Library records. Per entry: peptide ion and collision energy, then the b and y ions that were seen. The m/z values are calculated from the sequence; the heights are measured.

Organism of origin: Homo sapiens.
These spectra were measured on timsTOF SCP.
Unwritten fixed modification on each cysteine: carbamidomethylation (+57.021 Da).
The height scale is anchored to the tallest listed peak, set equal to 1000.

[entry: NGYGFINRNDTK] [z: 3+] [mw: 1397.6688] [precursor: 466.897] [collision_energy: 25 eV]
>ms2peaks
248.16 726 [y2]
335.14 542 [b3]
374.19 346 [y6^2]
430.73 391 [y7^2]
504.27 432 [y8^2]
532.78 511 [y9^2]
614.31 534 [y10^2]
633.33 271 [y5]
642.82 1000 [y11^2]
747.37 165 [y6]
860.46 38 [y7]
922.45 192 [b8]
1064.55 195 [y9]

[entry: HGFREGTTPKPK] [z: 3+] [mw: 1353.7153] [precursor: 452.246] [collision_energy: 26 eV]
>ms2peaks
244.17 678 [y2]
372.26 835 [y3]
393.19 1000 [b7^2]
443.71 599 [b8^2]
469.31 86 [y4]
556.29 875 [b10^2]
580.82 869 [y10^2]
609.34 849 [y11^2]
671.41 395 [y6]
785.37 599 [b7]
886.42 566 [b8]

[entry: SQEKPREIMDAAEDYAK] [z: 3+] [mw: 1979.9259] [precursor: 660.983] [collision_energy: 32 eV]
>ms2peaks
216.10 484 [b2]
345.14 530 [b3]
381.21 261 [y3]
428.22 404 [b7^2]
473.24 275 [b4]
484.76 543 [b8^2]
496.24 261 [y4]
507.22 449 [y9^2]
550.28 317 [b9^2]
607.80 519 [b10^2]
625.28 219 [y5]
643.31 324 [b11^2]
678.83 362 [b12^2]
696.32 150 [y6]
726.39 233 [b6]
743.35 213 [b13^2]
754.86 342 [y13^2]
767.36 206 [y7]
800.87 453 [b14^2]
818.90 390 [y14^2]
855.43 247 [b7]
882.38 300 [y8]
882.40 223 [b15^2]
883.42 1000 [y15^2]
917.92 408 [b16^2]
947.45 251 [y16^2]
968.52 136 [b8]
1013.42 199 [y9]
1099.56 202 [b9]
1214.58 422 [b10]
1356.66 150 [b12]

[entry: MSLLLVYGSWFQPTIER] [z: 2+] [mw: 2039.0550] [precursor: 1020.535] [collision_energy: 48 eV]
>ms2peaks
332.16 783 [b3]
417.25 400 [y3]
445.25 467 [b4]
558.33 950 [b5]
615.35 433 [y5]
657.40 1000 [b6]
743.40 350 [y6]
877.49 600 [b8]
1163.58 392 [y9]
1220.61 800 [y10]

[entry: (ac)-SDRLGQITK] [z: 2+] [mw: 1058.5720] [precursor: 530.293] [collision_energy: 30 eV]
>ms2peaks
248.16 498 [y2]
361.24 582 [y3]
401.18 396 [b3]
489.30 273 [y4]
514.26 313 [b4]
546.32 204 [y5]
571.28 207 [b5]
659.41 167 [y6]
699.34 1000 [b6]
812.43 291 [b7]
913.47 342 [b8]
930.54 182 [y8]

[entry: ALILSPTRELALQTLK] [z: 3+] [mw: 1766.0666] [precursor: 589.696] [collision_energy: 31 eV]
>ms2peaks
298.21 959 [b3]
673.42 587 [y6]
678.90 1000 [y12^2]
735.44 948 [y13^2]
791.98 752 [y14^2]